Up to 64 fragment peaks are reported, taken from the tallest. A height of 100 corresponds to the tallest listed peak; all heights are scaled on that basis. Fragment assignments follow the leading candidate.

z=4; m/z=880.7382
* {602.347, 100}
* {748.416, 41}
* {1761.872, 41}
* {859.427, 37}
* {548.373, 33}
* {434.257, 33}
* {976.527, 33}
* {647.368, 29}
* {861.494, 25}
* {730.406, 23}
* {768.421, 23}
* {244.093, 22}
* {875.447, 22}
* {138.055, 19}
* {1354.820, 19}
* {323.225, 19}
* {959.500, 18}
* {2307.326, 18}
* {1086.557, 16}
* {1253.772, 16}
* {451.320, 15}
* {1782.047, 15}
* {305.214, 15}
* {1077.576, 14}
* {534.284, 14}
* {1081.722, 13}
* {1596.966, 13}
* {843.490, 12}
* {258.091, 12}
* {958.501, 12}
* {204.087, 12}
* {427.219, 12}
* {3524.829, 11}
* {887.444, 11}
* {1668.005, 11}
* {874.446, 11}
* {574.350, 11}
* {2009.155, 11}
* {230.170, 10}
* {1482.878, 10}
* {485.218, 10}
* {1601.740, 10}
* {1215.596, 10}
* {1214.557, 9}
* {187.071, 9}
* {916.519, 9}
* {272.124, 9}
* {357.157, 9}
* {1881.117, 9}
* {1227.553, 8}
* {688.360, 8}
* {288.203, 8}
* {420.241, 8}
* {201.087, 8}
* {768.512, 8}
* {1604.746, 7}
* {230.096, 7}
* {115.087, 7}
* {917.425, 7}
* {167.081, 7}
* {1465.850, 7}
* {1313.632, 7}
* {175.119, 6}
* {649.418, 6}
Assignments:
* 602.347 = b3
* 859.427 = b5
* 548.373 = y2
* 434.257 = b1
* 730.406 = y21++++
* 1354.820 = y7
* 1086.557 = b7
* 1253.772 = y6
* 451.320 = y1
* 305.214 = tag ion
* 1081.722 = y4
* 958.501 = b6
* 427.219 = internal-PTVE
* 574.350 = a3
* 2009.155 = y13
* 1482.878 = y8
* 485.218 = internal-PC[Carbamidomethyl]VQ
* 357.157 = internal-PC[Carbamidomethyl]V
* 1465.850 = y8-NH3
* 649.418 = y3
Likeliest peptide: [TMTpro]-EPAPC[Carbamidomethyl]VQQPTVEVNALQTGDK[TMTpro]TPK[TMTpro] (almost certain, 99%)
Mods: a TMTpro tag on the N-terminus, carbamidomethylation on C5, a TMTpro tag on K21 and a TMTpro tag on K24 | Chemical formula: C135[13C]21H258N34[15N]6O48S | Calculated monoisotopic mass: 3518.9225 Da | Mass error: +0.4 ppm | Share of listed intensity explained: 40% | Bonds covered: 13 of 23 | Taxon: Rattus norvegicus | Order not fixed by the main ion series: P2-A3, P4-C5, Q8-V11, E12-L16, G19-D20

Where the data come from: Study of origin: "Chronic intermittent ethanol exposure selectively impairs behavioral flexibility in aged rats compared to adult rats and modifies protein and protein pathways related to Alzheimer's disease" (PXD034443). Material from Rattus norvegicus was analysed. Recorded for this sample: material: hippocampus; time: aged (70 weeks old at start); tmt mix: ethanol gavage and water gavage rats; fraction: 24. Peptides were produced with trypsin as the protease. Instrument used: Q Exactive HF.